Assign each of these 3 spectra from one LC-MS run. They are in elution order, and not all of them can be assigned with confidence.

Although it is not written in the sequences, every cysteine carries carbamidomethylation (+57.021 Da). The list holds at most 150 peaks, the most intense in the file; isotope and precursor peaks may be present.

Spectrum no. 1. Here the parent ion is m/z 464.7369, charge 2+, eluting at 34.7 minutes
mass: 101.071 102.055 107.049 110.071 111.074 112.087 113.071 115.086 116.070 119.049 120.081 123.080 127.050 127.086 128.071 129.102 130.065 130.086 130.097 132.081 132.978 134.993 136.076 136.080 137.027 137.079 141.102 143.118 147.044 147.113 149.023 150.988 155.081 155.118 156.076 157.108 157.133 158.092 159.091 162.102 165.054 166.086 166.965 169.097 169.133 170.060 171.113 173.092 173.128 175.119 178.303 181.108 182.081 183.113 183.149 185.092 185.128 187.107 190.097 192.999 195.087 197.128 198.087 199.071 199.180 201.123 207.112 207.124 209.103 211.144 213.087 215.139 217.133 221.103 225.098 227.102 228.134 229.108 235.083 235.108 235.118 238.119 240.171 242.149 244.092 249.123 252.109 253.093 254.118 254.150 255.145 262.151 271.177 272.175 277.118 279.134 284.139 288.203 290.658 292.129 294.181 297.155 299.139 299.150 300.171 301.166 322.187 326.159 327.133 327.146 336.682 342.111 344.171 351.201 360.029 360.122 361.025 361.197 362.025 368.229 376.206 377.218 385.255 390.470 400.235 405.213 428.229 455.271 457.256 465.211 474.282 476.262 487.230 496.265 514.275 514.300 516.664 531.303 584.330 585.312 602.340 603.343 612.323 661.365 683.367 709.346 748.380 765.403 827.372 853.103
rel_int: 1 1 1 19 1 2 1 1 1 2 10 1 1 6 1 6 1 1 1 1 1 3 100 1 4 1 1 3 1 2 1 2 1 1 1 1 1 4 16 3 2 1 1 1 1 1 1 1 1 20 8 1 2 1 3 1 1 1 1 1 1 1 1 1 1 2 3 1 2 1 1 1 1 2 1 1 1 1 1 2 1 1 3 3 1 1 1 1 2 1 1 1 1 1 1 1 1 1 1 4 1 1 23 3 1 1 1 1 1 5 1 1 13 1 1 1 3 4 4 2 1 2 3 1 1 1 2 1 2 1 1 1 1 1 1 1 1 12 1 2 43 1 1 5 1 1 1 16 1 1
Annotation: 112.09 = R-NH3 immonium, 136.08 = Y immonium, 137.08 = Y immonium 13C, 143.12 = int. GL-CO, 157.11 = y1-H2O, 158.09 = y1-NH3, 159.09 = W immonium, 171.11 = int. GL, 175.12 = y1, 207.11 = int. YA-CO, 235.11 = int. YA, 242.15 = int. AGL, 272.18 = int. LW-CO, 292.13 = int. YAG, 299.14 = a2, 300.17 = int. LW, 327.13 = b2, 344.17 = y2-NH3, 361.20 = y2, 405.21 = int. YAGL, 428.23 = int. AGLW, 457.26 = y3-NH3, 474.28 = y3, 514.28 = y4-NH3, 531.30 = y4, 585.31 = y5-NH3, 602.34 = y5, 603.34 = y5 13C, 748.38 = y6-NH3, 765.40 = y6
Best candidate: YYAGLWR
Match probability: 98%
Bond coverage: 6 of 6
Protein match: NADH dehydrogenase [ubiquinone] 1 alpha subcomplex subunit 9, mitochondrial (O3P69_008447, A0AAW0SLR9)
Order not fixed by the main ion series: none

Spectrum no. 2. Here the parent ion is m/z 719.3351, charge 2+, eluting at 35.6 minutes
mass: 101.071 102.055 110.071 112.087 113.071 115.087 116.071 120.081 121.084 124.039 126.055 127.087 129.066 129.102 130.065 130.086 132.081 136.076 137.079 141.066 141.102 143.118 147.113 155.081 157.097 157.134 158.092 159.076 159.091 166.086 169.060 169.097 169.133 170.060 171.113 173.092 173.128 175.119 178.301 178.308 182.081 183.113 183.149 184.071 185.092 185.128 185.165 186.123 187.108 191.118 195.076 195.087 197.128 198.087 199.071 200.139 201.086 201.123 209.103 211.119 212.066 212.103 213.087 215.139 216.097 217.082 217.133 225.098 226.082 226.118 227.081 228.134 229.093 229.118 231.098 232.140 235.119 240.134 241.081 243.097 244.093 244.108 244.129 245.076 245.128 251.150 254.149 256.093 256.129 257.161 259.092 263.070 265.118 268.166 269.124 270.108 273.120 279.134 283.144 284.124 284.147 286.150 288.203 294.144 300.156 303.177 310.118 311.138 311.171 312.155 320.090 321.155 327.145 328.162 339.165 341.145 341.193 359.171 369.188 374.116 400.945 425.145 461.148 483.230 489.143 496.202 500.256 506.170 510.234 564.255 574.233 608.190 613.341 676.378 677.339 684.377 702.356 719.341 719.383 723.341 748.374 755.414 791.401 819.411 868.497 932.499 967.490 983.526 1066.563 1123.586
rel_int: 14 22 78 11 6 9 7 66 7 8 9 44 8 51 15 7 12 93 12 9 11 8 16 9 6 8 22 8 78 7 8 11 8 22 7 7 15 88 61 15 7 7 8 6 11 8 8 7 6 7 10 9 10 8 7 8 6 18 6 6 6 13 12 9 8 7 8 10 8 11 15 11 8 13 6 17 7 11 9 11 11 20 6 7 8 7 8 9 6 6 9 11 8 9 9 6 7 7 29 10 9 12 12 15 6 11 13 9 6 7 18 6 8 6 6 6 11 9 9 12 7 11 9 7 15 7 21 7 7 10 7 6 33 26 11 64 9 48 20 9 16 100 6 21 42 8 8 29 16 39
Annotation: 101.07 = Q immonium, 112.09 = R-NH3 immonium, 158.09 = y1-NH3, 159.09 = W immonium, 175.12 = y1, 244.11 = b2, 286.15 = y2-NH3, 303.18 = y2, 327.15 = b3-CH4SO, 500.26 = y4-CH4SO, 506.17 = b4, 564.26 = y4, 613.34 = y5-CH4SO, 677.34 = y5, 684.38 = y6-CH4SO, 748.37 = y6, 755.41 = y7-CH4SO, 819.41 = y7, 868.50 = y8-CH4SO, 932.50 = y8, 983.53 = y9-CH4SO
Best candidate: WGM[+15.9949]DLAAINM[+15.9949]QR
Match probability: 98%
Bond coverage: 8 of 11
Protein match: Chorion peroxidase (O3P69_004221, A0AAW0UJ18)
Order not fixed by the main ion series: W1-G2, M3-D4, N9-M10

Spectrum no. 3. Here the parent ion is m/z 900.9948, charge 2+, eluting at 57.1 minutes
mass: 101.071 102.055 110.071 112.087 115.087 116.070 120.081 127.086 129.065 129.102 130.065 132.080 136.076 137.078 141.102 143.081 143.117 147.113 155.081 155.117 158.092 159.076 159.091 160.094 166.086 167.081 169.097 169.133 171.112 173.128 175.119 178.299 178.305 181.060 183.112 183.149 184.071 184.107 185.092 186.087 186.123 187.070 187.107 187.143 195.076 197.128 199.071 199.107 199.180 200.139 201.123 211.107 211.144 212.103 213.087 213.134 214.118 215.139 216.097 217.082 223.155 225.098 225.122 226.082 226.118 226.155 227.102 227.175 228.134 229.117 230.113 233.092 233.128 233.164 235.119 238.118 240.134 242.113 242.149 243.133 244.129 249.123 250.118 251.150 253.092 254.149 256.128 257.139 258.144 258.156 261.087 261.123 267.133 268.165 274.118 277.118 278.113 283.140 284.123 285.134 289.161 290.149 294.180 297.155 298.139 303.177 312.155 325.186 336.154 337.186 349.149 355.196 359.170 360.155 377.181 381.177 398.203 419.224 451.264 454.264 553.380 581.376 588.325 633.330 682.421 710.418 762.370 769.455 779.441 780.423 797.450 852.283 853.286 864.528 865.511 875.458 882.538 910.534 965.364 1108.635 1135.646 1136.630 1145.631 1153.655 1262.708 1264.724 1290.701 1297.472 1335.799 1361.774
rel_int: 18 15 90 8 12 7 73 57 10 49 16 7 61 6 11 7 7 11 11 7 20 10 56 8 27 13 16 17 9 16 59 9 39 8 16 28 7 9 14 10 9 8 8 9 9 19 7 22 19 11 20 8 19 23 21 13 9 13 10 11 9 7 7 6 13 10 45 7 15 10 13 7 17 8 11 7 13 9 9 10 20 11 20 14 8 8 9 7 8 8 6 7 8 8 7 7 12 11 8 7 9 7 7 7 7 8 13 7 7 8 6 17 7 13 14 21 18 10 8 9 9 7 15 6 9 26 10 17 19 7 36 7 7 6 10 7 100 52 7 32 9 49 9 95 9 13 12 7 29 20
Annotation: no assignments
Best candidate: unassigned

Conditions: The sample comes from Scylla paramamosain. The protease used was trypsin. Which instrument and fragmentation? Orbitrap Fusion Lumos and HCD.